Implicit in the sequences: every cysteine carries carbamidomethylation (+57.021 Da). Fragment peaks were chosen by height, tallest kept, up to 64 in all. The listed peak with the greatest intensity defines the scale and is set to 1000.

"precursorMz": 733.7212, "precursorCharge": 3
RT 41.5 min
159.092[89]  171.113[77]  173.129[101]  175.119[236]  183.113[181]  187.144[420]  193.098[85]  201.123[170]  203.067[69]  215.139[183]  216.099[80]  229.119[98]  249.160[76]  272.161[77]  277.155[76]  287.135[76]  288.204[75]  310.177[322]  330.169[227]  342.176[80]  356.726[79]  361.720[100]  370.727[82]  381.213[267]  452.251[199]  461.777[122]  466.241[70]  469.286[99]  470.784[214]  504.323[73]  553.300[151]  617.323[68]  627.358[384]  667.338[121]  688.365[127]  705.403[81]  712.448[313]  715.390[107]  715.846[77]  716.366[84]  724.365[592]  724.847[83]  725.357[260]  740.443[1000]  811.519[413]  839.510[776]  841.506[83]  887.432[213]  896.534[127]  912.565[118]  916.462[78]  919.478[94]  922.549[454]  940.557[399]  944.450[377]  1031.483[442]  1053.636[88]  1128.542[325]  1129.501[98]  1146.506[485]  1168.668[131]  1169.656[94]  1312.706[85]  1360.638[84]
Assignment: LRAQTGLVTLDSGYGNTAAYK - 0.99
Calculated monoisotopic mass: 2198.1331 Da | Error: +3.9 ppm | Intensity explained: 79% | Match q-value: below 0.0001 | From protein: Citrate synthase (OGH68_12335, A0ABY6I8L1) | Location: 34-54 | Species: Streptomyces peucetius | Measured neutral mass: 2198.142 Da | Stretches of unproven order: L1-Q4, T5-G6, Y20-K21
Fragment matches: [(310.177, "y2"), (381.213, "y3"), (452.251, "y4"), (553.300, "y5"), (277.155, "y5++"), (667.338, "y6"), (724.365, "y7"), (887.432, "y8"), (944.450, "y9"), (1031.483, "y10"), (1146.506, "y11"), (1360.638, "y13"), (469.286, "b4"), (627.358, "b6"), (740.443, "b7"), (370.727, "b7++"), (839.510, "b8"), (940.557, "b9"), (470.784, "b9++"), (1053.636, "b10"), (1168.668, "b11"), (1312.706, "b13"), (361.720, "b7-H2O++"), (922.549, "b9-H2O"), (461.777, "b9-H2O++"), (712.448, "a7"), (811.519, "a8"), (912.565, "a9"), (171.113, "internal GL"), (173.129, "internal VT-CO"), (183.113, "internal VT-H2O"), (187.144, "internal TL-CO"), (201.123, "internal VT"), (203.067, "internal DS"), (215.139, "internal TL"), (216.099, "internal NT"), (229.119, "internal LD"), (272.161, "internal TGL"), (287.135, "internal QTG"), (330.169, "internal TLD")]

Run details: Species of origin: Streptomyces peucetius subsp. caesius. Proteolysis: trypsin. Measured on Q Exactive HF (HCD).